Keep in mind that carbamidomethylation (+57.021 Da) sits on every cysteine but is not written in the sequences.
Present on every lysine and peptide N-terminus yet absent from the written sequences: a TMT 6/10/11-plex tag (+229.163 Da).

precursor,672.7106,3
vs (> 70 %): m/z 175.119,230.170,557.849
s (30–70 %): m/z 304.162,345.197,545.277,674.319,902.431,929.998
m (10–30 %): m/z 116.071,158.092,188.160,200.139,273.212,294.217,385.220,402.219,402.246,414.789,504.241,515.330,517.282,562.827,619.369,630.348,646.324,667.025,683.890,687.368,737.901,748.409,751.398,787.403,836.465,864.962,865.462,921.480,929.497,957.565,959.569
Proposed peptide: DGE[Methyl]EIDKNQINIR
Reliability: 0.90
Mods: methylation on E3 | Formula: C80[13C]8H148N22[15N]2O29 | Theoretical neutral mass: 2015.1053 Da | Share of listed intensity explained: 68% | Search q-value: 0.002 | Source protein: Myosin-binding protein C, slow-type (Mybpc1, A0A571BEN1) | Residues: 845-857 | Species: Mus musculus | Neutral mass: 2015.110 Da
Fragment annotation:
| m/z | ion |
|---|---|
| 175.119 | y1 +R |
| 402.246 | y3 +NI |
| 515.330 | y4 +I |
| 557.849 | y7++ +KNQ |
| 836.465 | y12++ |
| 345.197 | b1 +D |
| 402.219 | b2 +G |
| 545.277 | b3 +E[Methyl] |
| 674.319 | b4 +E |
| 787.403 | b5 +I |
| 902.431 | b6 +D |
| 630.348 | b7++ +K |
| 687.368 | b8++ +N |
| 751.398 | b9++ +Q |
| 864.962 | b11++ +IN |
| 158.092 | y1-NH3 |
| 385.220 | y3-NH3 |
| 517.282 | a3 |
| 646.324 | a4 |
| 230.170 | cleaved tag |
| 865.462 | b11++ iso1 |

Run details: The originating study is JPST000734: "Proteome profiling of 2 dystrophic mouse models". The sample analysed here came from Mus musculus. Sample details: strain: C57BL/6 background; material: tibialis anterior muscle; health: mixed: healthy and Duchenne muscular dystrophy models; time: 80 weeks of age; multiplexed genotypes: wild type, mdx, mdx52 (3 mice each); fraction: IEF fraction 47. The protease used was trypsin. For these measurements the instrument was Q Exactive and fragmentation was done by HCD.